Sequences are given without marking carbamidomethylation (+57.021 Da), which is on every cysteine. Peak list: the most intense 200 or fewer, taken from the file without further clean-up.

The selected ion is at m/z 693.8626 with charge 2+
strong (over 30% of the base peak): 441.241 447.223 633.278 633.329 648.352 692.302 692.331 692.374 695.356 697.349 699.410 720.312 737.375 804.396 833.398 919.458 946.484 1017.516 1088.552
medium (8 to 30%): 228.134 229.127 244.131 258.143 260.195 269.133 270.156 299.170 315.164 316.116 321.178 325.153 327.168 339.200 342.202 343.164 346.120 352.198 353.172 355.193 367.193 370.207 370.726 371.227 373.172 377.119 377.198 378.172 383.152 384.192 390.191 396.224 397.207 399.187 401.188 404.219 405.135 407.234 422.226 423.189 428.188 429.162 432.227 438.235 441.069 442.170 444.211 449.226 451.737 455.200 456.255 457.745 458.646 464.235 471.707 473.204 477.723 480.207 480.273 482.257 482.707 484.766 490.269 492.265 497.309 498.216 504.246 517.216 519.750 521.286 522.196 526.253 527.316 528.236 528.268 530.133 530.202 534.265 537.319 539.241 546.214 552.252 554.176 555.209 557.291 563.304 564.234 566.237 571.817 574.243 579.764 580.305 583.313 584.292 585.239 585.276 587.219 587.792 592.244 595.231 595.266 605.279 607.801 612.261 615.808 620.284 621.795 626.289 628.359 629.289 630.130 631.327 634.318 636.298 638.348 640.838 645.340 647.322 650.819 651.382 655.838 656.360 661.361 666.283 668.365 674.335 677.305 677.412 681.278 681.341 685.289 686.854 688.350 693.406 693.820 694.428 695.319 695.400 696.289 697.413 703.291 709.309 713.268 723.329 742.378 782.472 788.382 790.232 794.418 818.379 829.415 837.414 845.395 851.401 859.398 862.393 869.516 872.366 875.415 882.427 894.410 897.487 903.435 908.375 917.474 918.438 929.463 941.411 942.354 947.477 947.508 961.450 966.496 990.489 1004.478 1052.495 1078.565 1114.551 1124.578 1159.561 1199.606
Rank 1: AVQAAILSGEGNEK
Estimated confidence: secure
Elemental formula: C58H99N17O22
Theoretical neutral mass: 1385.7151 Da
Mass error: -3.2 ppm
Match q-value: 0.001
Observed mass: 1385.711 Da
Termini: one end was not made by the enzyme
Order not shown by the fragments: A1-Q3, G9-E10, N12-K14
Fragment annotation: 390.19 y3, 447.22 y4, 633.28 y6, 720.31 y7, 833.40 y8, 946.48 y9, 1017.52 y10, 1088.55 y11, 299.17 b3, 370.21 b4, 441.24 b5, 258.14 y2-H2O, 373.17 y3-NH3, 703.29 y7-NH3, 929.46 y9-NH3, 352.20 b4-H2O, 371.23 int. ILSG

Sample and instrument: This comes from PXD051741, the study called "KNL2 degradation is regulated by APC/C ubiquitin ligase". In terms of species, the sample is from Arabidopsis thaliana. The sample: extract: IgG bead affinity purification, in-gel tryptic digest. Protein digestion was performed with trypsin. Measured on maXis.